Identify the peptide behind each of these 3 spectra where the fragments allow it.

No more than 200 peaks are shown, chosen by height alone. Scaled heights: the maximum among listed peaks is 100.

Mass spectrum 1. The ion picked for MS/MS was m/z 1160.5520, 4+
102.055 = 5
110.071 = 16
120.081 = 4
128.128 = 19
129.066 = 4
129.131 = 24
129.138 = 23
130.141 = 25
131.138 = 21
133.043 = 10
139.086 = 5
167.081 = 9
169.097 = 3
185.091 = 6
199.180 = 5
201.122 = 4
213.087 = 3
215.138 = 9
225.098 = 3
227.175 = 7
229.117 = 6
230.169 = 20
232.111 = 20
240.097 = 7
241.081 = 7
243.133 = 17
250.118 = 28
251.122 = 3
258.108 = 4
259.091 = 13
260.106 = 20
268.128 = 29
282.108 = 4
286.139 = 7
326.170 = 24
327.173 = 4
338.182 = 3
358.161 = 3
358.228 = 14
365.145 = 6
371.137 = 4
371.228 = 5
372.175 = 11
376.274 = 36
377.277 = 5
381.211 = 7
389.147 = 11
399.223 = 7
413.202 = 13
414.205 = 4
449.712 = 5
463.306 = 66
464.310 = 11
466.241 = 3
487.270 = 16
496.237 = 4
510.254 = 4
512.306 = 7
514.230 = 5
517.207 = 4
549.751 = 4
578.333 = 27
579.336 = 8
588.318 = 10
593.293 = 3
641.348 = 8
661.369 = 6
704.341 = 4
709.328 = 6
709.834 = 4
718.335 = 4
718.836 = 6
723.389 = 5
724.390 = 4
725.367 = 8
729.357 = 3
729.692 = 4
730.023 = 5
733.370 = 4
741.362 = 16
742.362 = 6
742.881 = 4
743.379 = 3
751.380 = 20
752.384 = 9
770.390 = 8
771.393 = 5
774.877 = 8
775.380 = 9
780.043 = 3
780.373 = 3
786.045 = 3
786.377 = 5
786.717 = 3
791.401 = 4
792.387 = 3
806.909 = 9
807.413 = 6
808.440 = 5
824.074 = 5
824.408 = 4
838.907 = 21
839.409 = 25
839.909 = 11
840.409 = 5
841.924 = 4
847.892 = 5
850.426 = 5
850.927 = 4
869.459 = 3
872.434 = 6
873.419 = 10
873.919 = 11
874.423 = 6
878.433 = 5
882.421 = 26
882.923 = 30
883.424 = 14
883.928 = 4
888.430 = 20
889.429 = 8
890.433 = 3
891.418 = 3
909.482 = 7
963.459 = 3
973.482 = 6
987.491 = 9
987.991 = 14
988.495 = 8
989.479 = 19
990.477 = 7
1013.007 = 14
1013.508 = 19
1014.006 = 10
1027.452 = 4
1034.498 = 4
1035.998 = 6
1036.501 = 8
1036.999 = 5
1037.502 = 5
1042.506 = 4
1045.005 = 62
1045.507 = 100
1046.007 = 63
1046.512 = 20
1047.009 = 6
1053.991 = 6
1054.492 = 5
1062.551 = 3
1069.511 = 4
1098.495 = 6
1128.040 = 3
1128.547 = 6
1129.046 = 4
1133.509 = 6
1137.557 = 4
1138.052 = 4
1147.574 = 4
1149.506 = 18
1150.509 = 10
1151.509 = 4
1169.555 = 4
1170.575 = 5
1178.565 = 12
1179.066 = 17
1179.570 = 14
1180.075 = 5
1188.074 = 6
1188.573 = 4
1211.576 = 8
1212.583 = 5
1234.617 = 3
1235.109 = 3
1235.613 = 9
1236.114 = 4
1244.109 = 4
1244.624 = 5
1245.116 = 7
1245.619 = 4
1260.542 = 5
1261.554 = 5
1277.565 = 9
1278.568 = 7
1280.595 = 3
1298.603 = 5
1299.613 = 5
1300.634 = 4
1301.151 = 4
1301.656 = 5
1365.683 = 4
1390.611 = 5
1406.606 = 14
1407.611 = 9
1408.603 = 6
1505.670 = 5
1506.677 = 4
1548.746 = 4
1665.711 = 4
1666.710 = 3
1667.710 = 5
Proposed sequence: [TMT6plex]-AQYEPLFHM[Oxidation]LSDPEAYVFTC[Carbamidomethyl]VNQTAEQQELEHEQRR (doubtful)
Precursor neutral mass: 4638.179 Da
Labelled peaks: 102.055 -> imm(E), 110.071 -> imm(H), 120.081 -> imm(F), 128.128 -> reporter, 129.131 -> reporter, 129.138 -> reporter, 130.141 -> reporter, 131.138 -> reporter, 133.043 -> imm(C(cam)), 230.169 -> intact tag, 588.318 -> y4, 704.341 -> b4-NH3, 725.367 -> y5, 741.362 -> y11^2, 839.409 -> b12^2, 839.909 -> b12^2 13C, 840.409 -> b12^2 13C2, 882.421 -> y14-H2O^2, 882.923 -> y14-H2O^2 13C, 883.424 -> y14-H2O^2 13C2, 883.928 -> y14-H2O^2 13C3, 891.418 -> y14^2, 987.991 -> b15^2, 988.495 -> b15^2 13C, 989.479 -> y16-NH3^2, 1069.511 -> b16^2, 1128.547 -> y18^2, 1129.046 -> y18^2 13C

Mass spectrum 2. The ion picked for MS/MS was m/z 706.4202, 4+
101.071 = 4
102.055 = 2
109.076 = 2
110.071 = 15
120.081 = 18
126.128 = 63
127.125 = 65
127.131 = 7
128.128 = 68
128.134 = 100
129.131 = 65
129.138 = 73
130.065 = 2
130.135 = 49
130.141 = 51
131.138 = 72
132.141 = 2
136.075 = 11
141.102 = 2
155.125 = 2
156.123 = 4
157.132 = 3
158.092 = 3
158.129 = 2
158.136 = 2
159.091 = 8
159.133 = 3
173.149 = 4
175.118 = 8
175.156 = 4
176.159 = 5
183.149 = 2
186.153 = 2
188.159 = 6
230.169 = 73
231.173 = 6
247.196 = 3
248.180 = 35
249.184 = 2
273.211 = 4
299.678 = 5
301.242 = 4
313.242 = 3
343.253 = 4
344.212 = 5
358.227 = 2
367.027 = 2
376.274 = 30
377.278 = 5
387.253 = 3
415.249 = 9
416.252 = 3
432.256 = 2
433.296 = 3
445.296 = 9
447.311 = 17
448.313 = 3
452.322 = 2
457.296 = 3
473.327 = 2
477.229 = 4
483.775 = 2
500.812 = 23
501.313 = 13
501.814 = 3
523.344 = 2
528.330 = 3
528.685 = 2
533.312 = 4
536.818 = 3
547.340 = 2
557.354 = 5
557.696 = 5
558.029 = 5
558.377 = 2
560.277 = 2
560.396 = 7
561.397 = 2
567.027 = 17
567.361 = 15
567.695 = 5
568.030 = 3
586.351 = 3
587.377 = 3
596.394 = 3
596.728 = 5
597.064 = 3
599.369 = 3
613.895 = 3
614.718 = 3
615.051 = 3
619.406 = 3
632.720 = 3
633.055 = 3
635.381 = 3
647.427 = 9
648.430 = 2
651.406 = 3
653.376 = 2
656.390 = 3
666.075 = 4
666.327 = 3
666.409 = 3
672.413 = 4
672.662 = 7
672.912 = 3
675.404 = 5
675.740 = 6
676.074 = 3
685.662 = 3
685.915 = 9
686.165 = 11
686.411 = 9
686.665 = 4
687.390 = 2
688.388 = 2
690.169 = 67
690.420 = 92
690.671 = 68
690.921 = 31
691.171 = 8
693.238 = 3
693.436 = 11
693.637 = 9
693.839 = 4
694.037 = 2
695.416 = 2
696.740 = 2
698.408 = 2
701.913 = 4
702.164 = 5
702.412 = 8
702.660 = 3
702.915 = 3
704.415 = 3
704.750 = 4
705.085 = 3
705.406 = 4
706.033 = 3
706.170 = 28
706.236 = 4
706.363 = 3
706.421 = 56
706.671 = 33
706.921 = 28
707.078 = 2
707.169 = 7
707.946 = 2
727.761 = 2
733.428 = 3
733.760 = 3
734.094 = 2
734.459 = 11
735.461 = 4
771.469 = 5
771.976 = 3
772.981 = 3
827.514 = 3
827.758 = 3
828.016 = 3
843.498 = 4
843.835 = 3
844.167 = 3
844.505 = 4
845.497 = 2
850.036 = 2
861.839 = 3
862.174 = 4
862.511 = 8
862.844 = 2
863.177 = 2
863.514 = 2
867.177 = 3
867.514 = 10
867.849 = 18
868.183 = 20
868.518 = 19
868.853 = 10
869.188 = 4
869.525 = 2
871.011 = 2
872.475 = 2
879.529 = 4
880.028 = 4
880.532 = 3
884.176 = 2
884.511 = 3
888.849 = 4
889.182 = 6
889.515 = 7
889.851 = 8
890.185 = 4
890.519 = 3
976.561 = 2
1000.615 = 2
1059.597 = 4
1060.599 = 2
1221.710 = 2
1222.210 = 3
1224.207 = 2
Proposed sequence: [TMT6plex]-NALK[TMT6plex]DLLK[TMT6plex]DM[Oxidation]NQSSLAK[TMT6plex] as its M+1 isotope (confident)
PTMs: a TMT 6/10/11-plex tag on the N-terminus, a TMT 6/10/11-plex tag on K4, a TMT 6/10/11-plex tag on K8, oxidation on M10 and a TMT 6/10/11-plex tag on K17; Calculated monoisotopic mass: 2820.6554 Da; Precursor neutral mass: 2821.652 Da (M+1 peak); Stretches of unproven order: K4-D5, N11-Q12
Labelled peaks: 101.071 -> imm(Q), 126.128 -> reporter, 127.125 -> reporter, 127.131 -> reporter, 128.128 -> reporter, 128.134 -> reporter, 129.131 -> reporter, 129.138 -> reporter, 130.135 -> reporter, 130.141 -> reporter, 131.138 -> reporter, 132.141 -> reporter 13C, 230.169 -> intact tag, 231.173 -> intact tag 13C, 344.212 -> b1, 376.274 -> y1, 377.278 -> y1 13C, 387.253 -> a2, 415.249 -> b2, 416.252 -> b2 13C, 447.311 -> y2, 448.313 -> y2 13C, 500.812 -> b5^2, 501.313 -> b5^2 13C, 501.814 -> b5^2 13C2, 528.330 -> b3, 528.685 -> b8^3, 557.354 -> b6^2, 560.396 -> y3, 561.397 -> y3 13C, 567.027 -> b9^3, 567.361 -> b9^3 13C, 567.695 -> b9^3 13C2, 568.030 -> b9^3 13C3, 613.895 -> b7^2, 647.427 -> y4, 648.430 -> y4 13C, 690.169 -> precursor-CH4SO^4, 690.420 -> precursor-CH4SO^4 13C, 690.671 -> precursor-CH4SO^4 13C2, 690.921 -> precursor-CH4SO^4 13C3, 696.740 -> b12^3, 701.913 -> precursor-NH3^4, 702.164 -> precursor-NH3^4 13C, 702.412 -> precursor-NH3^4 13C2, 702.660 -> precursor-NH3^4 13C3, 706.170 -> precursor^4, 706.421 -> precursor^4 13C, 706.671 -> precursor^4 13C2, 706.921 -> precursor^4 13C3, 734.459 -> y5, 735.461 -> y5 13C, 845.497 -> y6-NH3, 850.036 -> b9^2, 976.561 -> y7, 1000.615 -> b5, 1059.597 -> y8-CH4SO, 1060.599 -> y8-CH4SO 13C

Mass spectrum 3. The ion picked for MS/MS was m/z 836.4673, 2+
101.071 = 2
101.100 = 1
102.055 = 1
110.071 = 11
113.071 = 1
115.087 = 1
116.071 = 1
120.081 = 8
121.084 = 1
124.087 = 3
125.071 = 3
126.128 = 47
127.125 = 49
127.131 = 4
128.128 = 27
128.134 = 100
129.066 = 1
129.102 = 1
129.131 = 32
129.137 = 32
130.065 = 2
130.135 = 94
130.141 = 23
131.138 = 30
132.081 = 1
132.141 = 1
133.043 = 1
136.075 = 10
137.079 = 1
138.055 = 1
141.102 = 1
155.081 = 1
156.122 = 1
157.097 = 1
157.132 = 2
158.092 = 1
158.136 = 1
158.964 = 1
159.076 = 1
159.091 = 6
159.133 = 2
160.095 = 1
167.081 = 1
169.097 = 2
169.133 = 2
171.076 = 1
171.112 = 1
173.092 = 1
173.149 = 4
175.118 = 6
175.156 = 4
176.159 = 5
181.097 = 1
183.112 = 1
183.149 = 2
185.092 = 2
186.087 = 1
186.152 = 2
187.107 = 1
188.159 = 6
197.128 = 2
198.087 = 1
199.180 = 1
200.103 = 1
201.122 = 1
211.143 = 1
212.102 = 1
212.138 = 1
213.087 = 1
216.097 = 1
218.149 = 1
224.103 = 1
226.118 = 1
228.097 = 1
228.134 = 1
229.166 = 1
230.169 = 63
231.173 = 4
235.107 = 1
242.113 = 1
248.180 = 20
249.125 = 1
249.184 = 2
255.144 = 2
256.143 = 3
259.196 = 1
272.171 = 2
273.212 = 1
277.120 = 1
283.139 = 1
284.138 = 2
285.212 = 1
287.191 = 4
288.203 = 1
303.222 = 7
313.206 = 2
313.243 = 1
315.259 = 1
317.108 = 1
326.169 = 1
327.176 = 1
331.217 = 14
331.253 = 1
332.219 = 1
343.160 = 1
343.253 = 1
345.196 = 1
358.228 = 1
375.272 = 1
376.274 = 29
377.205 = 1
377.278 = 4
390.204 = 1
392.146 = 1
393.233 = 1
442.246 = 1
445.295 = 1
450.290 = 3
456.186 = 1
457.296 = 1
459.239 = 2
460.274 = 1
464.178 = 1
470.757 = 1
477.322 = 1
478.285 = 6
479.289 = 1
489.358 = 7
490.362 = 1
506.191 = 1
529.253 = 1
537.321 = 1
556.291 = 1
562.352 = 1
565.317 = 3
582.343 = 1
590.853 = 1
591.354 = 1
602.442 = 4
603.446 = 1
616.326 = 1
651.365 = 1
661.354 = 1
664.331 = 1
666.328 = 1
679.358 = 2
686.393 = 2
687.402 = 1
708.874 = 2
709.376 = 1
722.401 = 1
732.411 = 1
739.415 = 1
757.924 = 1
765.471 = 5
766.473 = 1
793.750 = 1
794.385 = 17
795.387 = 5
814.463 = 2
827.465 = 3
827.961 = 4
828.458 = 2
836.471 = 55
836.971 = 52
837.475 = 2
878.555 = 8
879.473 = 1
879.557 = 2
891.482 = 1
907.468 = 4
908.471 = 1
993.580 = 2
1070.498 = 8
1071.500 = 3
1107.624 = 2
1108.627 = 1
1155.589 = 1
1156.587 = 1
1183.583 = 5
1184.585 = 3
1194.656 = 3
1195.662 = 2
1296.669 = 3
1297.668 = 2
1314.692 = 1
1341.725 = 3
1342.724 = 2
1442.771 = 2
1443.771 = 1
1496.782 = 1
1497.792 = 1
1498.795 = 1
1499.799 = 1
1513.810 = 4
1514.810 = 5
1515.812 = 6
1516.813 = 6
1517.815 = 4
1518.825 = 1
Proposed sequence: [TMT6plex]-TFSNDIM[Dioxidation]LLK[TMT6plex] (fairly confident)
PTMs: a TMT 6/10/11-plex tag on the N-terminus, dioxidation on M7 and a TMT 6/10/11-plex tag on K10; Calculated monoisotopic mass: 1670.9319 Da; Precursor neutral mass: 1670.920 Da; Stretches of unproven order: none
Labelled peaks: 120.081 -> imm(F), 121.084 -> imm(F) 13C, 126.128 -> reporter, 127.125 -> reporter, 127.131 -> reporter, 128.128 -> reporter, 128.134 -> reporter, 129.131 -> reporter, 129.137 -> reporter, 130.135 -> reporter, 130.141 -> reporter, 131.138 -> reporter, 132.141 -> reporter 13C, 230.169 -> intact tag, 231.173 -> intact tag 13C, 303.222 -> a1, 317.108 -> int(SND), 331.217 -> b1, 332.219 -> b1 13C, 343.160 -> int(NDI), 376.274 -> y1, 377.278 -> y1 13C, 390.204 -> int(IM[Dioxidation]L), 392.146 -> int(DIM[Dioxidation]), 450.290 -> a2, 460.274 -> b2-H2O, 464.178 -> int(FSND), 478.285 -> b2, 479.289 -> b2 13C, 489.358 -> y2, 490.362 -> y2 13C, 506.191 -> int(NDIM[Dioxidation]), 537.321 -> a3, 565.317 -> b3, 602.442 -> y3, 603.446 -> y3 13C, 651.365 -> a4, 661.354 -> b4-H2O, 679.358 -> b4, 765.471 -> y4, 766.473 -> y4 13C, 794.385 -> b5, 795.387 -> b5 13C, 827.465 -> precursor-H2O^2, 827.961 -> precursor-NH3^2, 828.458 -> precursor-NH3^2 13C, 836.471 -> precursor^2, 836.971 -> precursor^2 13C, 837.475 -> precursor^2 13C2, 878.555 -> y5, 879.473 -> a6, 879.557 -> y5 13C, 907.468 -> b6, 908.471 -> b6 13C, 993.580 -> y6, 1070.498 -> b7, 1071.500 -> b7 13C, 1107.624 -> y7, 1108.627 -> y7 13C, 1155.589 -> a8, 1156.587 -> a8 13C, 1183.583 -> b8, 1184.585 -> b8 13C, 1194.656 -> y8, 1195.662 -> y8 13C, 1296.669 -> b9, 1297.668 -> b9 13C, 1341.725 -> y9, 1342.724 -> y9 13C

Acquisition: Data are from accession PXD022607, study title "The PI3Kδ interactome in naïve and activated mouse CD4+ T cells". The sample was taken from Mus musculus. Experimental condition: material: CD4+ T cell blasts; extract: streptavidin affinity purification; mixed: p110δ-AviTag vs control pull-down, unstimulated vs TCR-stimulated. Digestion of the proteins employed trypsin. Note that the data were acquired on Q Exactive Plus with HCD fragmentation.